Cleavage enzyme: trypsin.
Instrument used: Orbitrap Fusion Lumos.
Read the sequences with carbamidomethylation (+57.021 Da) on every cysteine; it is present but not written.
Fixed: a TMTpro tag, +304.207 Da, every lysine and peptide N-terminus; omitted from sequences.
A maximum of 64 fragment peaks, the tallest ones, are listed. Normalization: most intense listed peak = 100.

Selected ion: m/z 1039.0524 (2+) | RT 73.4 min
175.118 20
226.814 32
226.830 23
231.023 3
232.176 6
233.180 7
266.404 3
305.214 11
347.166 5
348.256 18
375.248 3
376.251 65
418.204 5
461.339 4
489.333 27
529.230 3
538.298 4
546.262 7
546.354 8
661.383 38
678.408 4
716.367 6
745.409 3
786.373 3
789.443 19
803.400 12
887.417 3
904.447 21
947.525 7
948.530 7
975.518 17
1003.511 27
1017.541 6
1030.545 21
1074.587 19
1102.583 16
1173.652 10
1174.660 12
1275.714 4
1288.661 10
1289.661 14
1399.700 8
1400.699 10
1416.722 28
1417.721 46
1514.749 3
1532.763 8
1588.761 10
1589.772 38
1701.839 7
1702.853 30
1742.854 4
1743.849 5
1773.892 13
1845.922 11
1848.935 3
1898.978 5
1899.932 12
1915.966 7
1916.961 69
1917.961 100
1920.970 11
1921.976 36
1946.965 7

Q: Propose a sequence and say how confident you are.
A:
  AIGDQWVVTSGLQAGDR (prob. 0.99)

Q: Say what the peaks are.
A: 376.25 b1, 1417.72 y13+i, 661.38 b4, 1416.72 y13, 489.33 b2, 1003.51 y10, 1030.55 precursor-NH3^2, 904.45 y9, 175.12 y1, 789.44 b5, 1074.59 b7, 348.26 a1, 975.52 b6, 1102.58 y11, 1289.66 y12+i, 1174.66 b8+i, 803.40 y8, 305.21 cleaved tag, 1588.76 y15, 1288.66 y12, 1400.70 y13-NH3+i, 1173.65 b8, 1399.70 y13-NH3, 546.35 b3, 948.53 a6+i, 947.53 a6, 1701.84 y16, 546.26 y5, 716.37 y7, 347.17 y3, 418.20 y4, 461.34 a2, 887.42 y9-NH3, 786.37 y8-NH3, 529.23 y5-NH3

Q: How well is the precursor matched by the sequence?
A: theoretical_mz=1039.0535; error=-1.1 ppm.

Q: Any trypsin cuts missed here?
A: Missed cleavages: none.

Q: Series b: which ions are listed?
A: b1, b2, b3, b4, b5, b6, b7 and b8.